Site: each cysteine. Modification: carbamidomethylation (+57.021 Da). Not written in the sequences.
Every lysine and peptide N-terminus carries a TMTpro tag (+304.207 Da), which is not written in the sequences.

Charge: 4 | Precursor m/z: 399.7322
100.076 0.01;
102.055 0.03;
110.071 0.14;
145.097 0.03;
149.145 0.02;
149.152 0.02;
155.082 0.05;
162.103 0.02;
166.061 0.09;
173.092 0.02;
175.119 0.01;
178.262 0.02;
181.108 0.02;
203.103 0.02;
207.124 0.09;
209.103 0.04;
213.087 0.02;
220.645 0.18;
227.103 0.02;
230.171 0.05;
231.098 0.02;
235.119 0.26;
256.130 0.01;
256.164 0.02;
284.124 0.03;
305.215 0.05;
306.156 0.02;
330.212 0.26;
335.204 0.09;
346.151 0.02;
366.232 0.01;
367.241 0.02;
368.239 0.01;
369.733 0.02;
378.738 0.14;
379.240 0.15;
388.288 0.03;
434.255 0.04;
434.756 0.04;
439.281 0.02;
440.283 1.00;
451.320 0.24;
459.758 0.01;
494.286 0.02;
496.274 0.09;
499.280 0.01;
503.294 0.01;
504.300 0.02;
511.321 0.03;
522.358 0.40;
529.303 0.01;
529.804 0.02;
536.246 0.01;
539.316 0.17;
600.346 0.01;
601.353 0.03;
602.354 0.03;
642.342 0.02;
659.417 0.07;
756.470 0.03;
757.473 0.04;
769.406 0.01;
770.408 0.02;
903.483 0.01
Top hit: AYATEPHAK
Chance of being right: 99%
Mods: only the fixed ones
Formula: C60[13C]14H116N14[15N]4O20
Precursor error: +2.0 ppm
Intensity explained: 37%
Bond coverage: 5 of 8
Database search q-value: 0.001
Source protein: Troponin I, cardiac muscle (Tnni3, P48787)
Taxon: Mus musculus
Observed mass: 1594.900 Da
Stretches of unproven order: A1-Y2, A3-E5
Annotated peaks:
102.06: imm. E
110.07: imm. H
305.22: whole tag
306.16: internal-PHA
330.21: y3(2+)
378.74: y4(2+)
434.26: y5-H2O(2+)
434.76: y5-H2O(2+) 13C
451.32: y1
511.32: a2
522.36: y2
529.30: y7(2+)
539.32: b2
659.42: y3
756.47: y4

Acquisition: Sample from Mus musculus. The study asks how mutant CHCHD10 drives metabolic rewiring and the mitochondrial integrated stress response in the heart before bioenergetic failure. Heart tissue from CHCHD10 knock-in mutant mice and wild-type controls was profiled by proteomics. Sample conditions: material: heart. The peptides come from proteins digested with trypsin. Instrument: Orbitrap Fusion Lumos, HCD.